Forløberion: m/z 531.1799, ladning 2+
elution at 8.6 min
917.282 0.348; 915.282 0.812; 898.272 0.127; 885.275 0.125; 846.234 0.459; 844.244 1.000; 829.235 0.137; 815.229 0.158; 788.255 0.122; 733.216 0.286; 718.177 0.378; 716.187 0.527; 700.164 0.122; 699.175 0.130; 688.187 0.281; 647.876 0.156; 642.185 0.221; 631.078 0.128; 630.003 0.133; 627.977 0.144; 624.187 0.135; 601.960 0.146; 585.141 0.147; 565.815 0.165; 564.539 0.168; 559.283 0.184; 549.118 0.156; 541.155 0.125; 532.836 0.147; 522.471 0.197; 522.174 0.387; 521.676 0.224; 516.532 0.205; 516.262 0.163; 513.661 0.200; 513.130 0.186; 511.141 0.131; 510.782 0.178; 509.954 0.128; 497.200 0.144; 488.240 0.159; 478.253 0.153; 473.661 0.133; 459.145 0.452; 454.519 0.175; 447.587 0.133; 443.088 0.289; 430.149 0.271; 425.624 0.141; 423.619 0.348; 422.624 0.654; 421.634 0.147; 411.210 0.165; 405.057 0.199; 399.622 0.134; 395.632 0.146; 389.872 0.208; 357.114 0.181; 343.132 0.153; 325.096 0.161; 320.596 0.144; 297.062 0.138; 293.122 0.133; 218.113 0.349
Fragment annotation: y3 218.113, b9 844.244, precursor-H2O²⁺ 522.174
Assignment: MSSCGACTCGAA
Estimated probability: 60%
Also possible: another sequence or form [40%]
Measured neutral mass: 1060.345 Da

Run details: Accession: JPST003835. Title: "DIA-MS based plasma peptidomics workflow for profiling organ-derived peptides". Source species: Mus musculus. Conditions of this sample: material: kidney; extract: endogenous peptide extract. Proteolytic digestion was not part of the sample preparation. Recorded on timsTOF HT.